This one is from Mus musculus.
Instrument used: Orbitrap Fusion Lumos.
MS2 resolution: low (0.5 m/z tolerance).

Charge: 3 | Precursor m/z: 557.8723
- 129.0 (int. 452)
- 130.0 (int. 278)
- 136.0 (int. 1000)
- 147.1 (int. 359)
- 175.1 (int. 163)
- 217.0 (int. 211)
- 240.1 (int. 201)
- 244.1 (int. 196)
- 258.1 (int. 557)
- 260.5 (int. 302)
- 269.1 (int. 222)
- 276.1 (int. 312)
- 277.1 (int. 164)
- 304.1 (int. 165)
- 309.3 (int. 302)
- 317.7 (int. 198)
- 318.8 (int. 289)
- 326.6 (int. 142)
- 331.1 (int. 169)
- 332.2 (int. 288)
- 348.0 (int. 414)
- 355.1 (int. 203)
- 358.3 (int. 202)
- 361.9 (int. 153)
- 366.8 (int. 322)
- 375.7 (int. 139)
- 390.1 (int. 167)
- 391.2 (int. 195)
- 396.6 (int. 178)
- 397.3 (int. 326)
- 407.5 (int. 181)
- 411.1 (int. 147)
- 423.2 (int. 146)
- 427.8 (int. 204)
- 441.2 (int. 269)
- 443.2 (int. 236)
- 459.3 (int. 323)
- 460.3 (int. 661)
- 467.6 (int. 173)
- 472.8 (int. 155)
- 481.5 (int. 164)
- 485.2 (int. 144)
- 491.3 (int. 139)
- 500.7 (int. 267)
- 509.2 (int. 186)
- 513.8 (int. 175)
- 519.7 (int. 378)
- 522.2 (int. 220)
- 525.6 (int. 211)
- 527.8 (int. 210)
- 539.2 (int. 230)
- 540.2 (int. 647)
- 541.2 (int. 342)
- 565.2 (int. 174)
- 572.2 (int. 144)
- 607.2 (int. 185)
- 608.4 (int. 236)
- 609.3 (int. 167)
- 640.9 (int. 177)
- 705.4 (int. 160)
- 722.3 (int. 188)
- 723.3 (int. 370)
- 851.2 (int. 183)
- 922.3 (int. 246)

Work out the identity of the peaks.
147.1 [y1], 276.1 [y2], 391.2 [y3], 607.2 [y5], 304.1 [y5++], 722.3 [y6], 851.2 [y7], 922.3 [y8], 244.1 [b2], 332.2 [b5++], 375.7 [b6++], 411.1 [b7++], 129.0 [y1-H2O], 608.4 [y11-H3PO4++], 326.6 [b6-H3PO4++], 527.8 [b10-H3PO4++], 331.1 [a3], 723.3 [y13-H3PO4++ or b7-H3PO4], 525.6 [precursor-H3PO4+++]

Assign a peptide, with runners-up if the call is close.
KDDS(+79.97)HSAEDSEDEK
Estimated probability: 0.90
Could also be: KDDSHS(+79.97)AEDSEDEK (0.10)
Too few site-determining ions to place the modification firmly.

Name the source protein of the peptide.
Nuclear ubiquitous casein and cyclin-dependent kinase substrate 1 (Nucks1, Q80XU3), residues 70 to 83.

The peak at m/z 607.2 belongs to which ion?
m/z 607.2 is labelled y5, which refers to the last 5 residues (SEDEK), charge 1+.